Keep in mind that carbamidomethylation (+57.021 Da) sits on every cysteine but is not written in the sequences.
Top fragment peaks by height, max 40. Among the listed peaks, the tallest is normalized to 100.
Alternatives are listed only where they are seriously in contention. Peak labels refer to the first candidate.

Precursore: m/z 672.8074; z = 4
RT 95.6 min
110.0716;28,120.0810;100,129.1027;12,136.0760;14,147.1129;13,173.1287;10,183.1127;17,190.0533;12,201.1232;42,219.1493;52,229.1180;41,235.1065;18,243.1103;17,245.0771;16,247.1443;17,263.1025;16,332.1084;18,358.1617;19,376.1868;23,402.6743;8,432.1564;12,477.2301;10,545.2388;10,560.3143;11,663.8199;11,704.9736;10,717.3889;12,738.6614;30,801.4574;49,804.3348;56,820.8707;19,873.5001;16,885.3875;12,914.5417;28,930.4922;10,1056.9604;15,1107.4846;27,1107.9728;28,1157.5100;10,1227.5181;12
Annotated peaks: 147.1129 -> y1 +K, 477.2301 -> y4 +TND, 804.3348 -> y7 +PDD, 402.6743 -> y7(2+), 1227.5181 -> y11, 820.8707 -> y14(2+) +YHL, 885.3875 -> y15(2+) +E, 1056.9604 -> y18(2+) +DDL, 704.9736 -> y18(3+), 1107.4846 -> y19(2+) +T, 738.6614 -> y19(3+), 229.1180 -> b2 +LD, 376.1868 -> b3 +F, 129.1027 -> y1-18, 201.1232 -> a2, 219.1493 -> internal-FV-28, 235.1065 -> internal-DF-28, 247.1443 -> internal-FV, 263.1025 -> internal-DF, 332.1084 -> internal-TDD, 358.1617 -> internal-DLE, 110.0716 -> imm H, 120.0810 -> imm F, 136.0760 -> imm Y
Putative peptide: LDFVTDDLEYHLANTHPDDTNDK (confidence 0.90)
PTMs: none | Molecular formula: C116H170N30O44 | Mass error: +0.7 ppm | Explained intensity: 69% | Observed mass: 2687.200 Da | Order not shown by the fragments: L1-D2, D6-L8, Y10-L12, A13-H16, P17-D19, T20-D22

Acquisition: The proteins underwent trypsin digestion. Dissociation method: HCD.